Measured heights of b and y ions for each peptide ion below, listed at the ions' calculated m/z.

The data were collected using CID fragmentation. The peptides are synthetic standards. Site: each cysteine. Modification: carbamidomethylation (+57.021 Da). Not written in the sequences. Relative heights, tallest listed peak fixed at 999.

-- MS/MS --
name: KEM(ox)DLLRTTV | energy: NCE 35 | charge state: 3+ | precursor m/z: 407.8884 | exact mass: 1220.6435
#Ion m/z  Abund  assignment
552.790  999  b9++
589.367  748  y5
476.283  437  y4
520.207  411  b4
317.149  307  b5++
633.291  245  b5
373.691  205  b6++
451.742  136  b7++
295.187  100  y5++
502.266  75  b8++
320.182  42  y3
351.729  41  y6++
118.086  31  y1
547.282  29  y9++
260.607  14  b4++
219.134  13  y2
203.094  10  b3++
702.451  5  y6
482.760  5  y8++
238.645  4  y4++
258.145  4  b2
746.375  3  b6
817.478  1  y7
409.243  1  y7++

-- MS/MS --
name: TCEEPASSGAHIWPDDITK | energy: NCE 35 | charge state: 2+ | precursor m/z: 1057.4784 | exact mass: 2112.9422
#Ion m/z  Abund  assignment
1426.606  999  b13
1426.696  999  y13
874.430  828  y7
1240.526  743  b12
688.261  674  b6
688.351  674  y6
1594.786  479  y15
797.897  450  y15++
1339.664  401  y12
1124.573  231  y9
1127.442  201  b11
987.515  201  y8
1252.632  180  y11
775.293  174  b7
476.271  163  y4
1638.685  154  b15
926.939  148  y17++
1753.712  130  b16
862.325  123  b8
862.418  123  y16++
984.426  112  b18++
520.171  94  b4
1866.796  87  b17
670.336  64  y12++
990.383  57  b10
361.245  56  y3
1195.611  49  y10
713.806  42  b13++
1006.955  40  y18++
933.902  37  b17++
1497.733  33  y14
591.298  29  y5
877.360  25  b16++
1523.658  24  b14
919.346  22  b9
391.128  19  b3
564.225  19  b11++
1723.829  17  y16
762.333  16  b14++
1852.871  14  y17
562.790  10  y9++
598.309  9  y10++
1967.844  9  b18
749.370  7  y14++
620.767  2  b12++

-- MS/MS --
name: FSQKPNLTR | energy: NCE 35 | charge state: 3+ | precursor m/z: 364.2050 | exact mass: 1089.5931
#Ion m/z  Abund  assignment
472.270  999  y8++
351.682  938  b6++
428.754  590  y7++
235.108  382  b2
175.119  120  y1
408.224  112  b7++
600.346  96  y5
246.134  93  b4++
276.167  86  y2
389.251  82  y3
252.150  52  y4++
503.294  45  y4
195.129  39  y3++
702.357  39  b6
491.261  32  b4
588.314  13  b5
728.441  6  y6
815.441  3  b7
364.724  3  y6++